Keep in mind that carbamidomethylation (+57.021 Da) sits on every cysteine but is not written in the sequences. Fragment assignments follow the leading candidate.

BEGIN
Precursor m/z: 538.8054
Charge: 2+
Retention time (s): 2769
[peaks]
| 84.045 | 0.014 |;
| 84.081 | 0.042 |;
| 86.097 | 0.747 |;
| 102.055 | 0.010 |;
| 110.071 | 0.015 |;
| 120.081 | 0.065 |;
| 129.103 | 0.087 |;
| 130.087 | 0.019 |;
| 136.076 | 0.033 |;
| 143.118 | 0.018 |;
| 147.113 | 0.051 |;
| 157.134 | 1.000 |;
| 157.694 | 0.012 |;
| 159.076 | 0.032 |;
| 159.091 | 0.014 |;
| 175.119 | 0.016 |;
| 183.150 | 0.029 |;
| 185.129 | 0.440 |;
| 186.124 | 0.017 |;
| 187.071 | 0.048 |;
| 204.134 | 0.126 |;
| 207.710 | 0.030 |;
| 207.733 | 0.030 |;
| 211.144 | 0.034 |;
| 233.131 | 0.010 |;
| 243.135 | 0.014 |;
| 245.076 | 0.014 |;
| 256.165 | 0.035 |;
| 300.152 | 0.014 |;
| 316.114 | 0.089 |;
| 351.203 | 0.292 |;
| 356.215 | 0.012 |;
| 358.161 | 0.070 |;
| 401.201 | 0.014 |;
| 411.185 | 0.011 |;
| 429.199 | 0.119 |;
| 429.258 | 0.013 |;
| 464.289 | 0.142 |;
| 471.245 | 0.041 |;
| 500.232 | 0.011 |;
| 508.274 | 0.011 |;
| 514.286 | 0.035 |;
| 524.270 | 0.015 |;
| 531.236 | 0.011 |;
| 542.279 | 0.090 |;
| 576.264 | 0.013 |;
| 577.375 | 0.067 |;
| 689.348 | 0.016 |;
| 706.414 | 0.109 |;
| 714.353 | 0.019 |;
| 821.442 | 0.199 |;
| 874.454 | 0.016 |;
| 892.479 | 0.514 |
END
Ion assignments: 157.13 a2+, 86.10 imm L/I, 892.48 y8+, 185.13 b2+, 351.20 y3+, 821.44 y7+, 464.29 y4+, 204.13 y2+, 429.20 LADE internal, 706.41 y6+, 316.11 ADE internal, 129.10 y1-H2O+, 358.16 DEL internal, 577.38 y5+, 120.08 imm F, 147.11 y1+, 187.07 AD internal, 84.08 imm K-NH3, 471.25 DELL internal, 256.17 b3+, 159.08 AD-CO internal, 130.09 y1-NH3+, 186.12 y2-H2O+, 245.08 DE internal, 84.05 imm E-H2O, 243.14 EL internal, 500.23 b5+, 102.06 imm E
Putative IDs: {"ALADELLFGK": "99%"}
Mods: none
Elemental formula: C50H81N11O15
Theoretical neutral mass: 1075.5914 Da
Mass error: +4.5 ppm
Intensity explained: 89%
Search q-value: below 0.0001
Neutral mass: 1075.596 Da
Residues the ladder does not order: A1-L2

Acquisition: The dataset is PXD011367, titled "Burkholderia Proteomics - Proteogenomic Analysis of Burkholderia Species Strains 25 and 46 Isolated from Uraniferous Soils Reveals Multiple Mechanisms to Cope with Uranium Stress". Organism(s): Burkholderia sp. H5.7(2011). The sample: strain: SRS-46; genome: SAMN08567954; material: cells; treatment: untreated (no uranium); dose: 0 µM uranium; time: 1 day; medium: 4 M medium with 0.04% yeast extract. Peptides were generated by digestion with trypsin. Analysis was carried out on Q Exactive.